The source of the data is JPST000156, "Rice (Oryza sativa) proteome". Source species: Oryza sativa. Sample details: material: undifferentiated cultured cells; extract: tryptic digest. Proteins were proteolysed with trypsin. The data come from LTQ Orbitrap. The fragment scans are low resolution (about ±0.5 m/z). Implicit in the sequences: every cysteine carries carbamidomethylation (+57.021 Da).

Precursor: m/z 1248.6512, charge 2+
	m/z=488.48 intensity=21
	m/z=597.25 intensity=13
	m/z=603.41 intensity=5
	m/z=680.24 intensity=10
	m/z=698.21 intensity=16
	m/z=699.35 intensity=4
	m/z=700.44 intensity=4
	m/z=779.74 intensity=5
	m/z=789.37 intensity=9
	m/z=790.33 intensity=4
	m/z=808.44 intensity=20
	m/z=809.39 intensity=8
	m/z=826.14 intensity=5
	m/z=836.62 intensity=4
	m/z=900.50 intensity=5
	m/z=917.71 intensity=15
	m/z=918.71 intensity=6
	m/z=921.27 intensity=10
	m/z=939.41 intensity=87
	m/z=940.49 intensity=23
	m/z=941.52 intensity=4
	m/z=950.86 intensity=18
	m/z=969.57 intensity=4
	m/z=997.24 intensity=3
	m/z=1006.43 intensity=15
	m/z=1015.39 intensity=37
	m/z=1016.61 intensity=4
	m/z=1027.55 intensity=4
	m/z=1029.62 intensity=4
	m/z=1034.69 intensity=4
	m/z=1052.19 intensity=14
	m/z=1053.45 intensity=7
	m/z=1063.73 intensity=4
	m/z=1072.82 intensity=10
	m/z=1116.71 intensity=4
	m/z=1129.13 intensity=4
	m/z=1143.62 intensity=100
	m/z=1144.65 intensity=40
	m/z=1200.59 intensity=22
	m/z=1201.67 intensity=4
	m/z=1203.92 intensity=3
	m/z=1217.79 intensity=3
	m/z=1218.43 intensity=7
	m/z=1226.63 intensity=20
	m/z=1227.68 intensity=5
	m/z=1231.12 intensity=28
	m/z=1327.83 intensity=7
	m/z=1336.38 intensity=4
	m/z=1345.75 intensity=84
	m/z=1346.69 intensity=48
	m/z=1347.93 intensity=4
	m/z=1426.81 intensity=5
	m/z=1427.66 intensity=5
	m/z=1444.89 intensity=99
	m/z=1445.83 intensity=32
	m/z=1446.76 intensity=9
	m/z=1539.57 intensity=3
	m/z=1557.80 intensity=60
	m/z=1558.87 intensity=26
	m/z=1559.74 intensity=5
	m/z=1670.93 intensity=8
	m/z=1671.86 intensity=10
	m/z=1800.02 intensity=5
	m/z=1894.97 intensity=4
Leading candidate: (-17.03)-QQIDETQIIVTTPEKWDIVTR (firm)
Theoretical neutral mass: 2495.2908 Da
Mass error: -1.2 ppm
Bonds covered: 14 of 20
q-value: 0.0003
Neutral mass: 2495.288 Da
Assignments:
* 1143.62 = y9
* 1444.89 = y12
* 939.41 = b8
* 1345.75 = y11
* 1557.80 = y13
* 1346.69 = y11 M+1
* 1144.65 = y9 M+1
* 1015.39 = y17 2+
* 1445.83 = y12 M+1
* 1558.87 = y13 M+1
* 940.49 = b8 M+1
* 488.48 = y4
* 1226.63 = y10-H2O
* 808.44 = b7-H2O
* 950.86 = y16 2+
* 698.21 = b6
* 917.71 = y7
* 597.25 = b5
* 1072.82 = y18 2+
* 680.24 = b6-H2O
* 921.27 = b8-H2O
* 789.37 = y6
* 1670.93 = y14
* 1327.83 = y11-H2O
* 918.71 = y7 M+1
* 900.50 = y7-NH3
* 603.41 = y5
* 1426.81 = y12-H2O
* 1129.13 = y19 2+
* 790.33 = y6 M+1
* 1034.69 = b9-H2O
* 699.35 = b6 M+1
* 1029.62 = y8-NH3